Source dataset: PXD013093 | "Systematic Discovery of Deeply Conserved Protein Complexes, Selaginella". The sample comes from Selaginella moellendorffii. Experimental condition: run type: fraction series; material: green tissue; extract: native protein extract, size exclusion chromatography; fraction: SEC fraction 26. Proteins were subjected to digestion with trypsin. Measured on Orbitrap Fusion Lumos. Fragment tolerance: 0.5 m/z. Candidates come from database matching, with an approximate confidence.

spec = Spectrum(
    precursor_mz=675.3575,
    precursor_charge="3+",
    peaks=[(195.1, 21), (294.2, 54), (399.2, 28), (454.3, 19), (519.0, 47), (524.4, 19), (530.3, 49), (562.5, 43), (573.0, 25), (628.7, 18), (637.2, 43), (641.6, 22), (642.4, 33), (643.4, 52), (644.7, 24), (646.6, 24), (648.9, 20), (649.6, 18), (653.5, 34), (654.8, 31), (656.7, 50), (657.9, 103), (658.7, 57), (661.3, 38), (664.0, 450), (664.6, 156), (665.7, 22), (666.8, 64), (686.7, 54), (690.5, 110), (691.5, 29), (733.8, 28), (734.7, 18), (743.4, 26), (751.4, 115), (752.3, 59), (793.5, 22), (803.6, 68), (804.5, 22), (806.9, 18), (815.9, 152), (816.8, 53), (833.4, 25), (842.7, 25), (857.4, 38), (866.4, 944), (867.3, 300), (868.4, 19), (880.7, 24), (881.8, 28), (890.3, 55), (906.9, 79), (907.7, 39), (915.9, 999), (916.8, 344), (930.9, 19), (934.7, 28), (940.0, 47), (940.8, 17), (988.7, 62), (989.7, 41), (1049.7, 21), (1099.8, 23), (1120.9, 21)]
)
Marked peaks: 988.7 (y9+); 573.0 (y10++ +R); 815.9 (y14++); 866.4 (y15++ +T); 915.9 (y16++ +V); 195.1 (b2+ +GH); 294.2 (b3+ +V); 524.4 (b5+ +TE); 653.5 (b6+ +E); 880.7 (b8+ +VQ); 519.0 (b9++ +R); 646.6 (b12++ +PGT); 890.3 (b16++); 751.4 (b14++ or y13++); 989.7 (y9+ 13C)
Proposed sequence: GHVTEEVQRPGTPLYNVK (0.99)
Theoretical neutral mass: 2023.0487 Da
Precursor mass error: +1.0 ppm
Intensity explained: 47%
Bond coverage: 9 of 17
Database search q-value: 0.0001
Observed mass: 2023.051 Da
Order not shown by the fragments: G1-H2, V7-Q8, P10-T12, P13-N16, V17-K18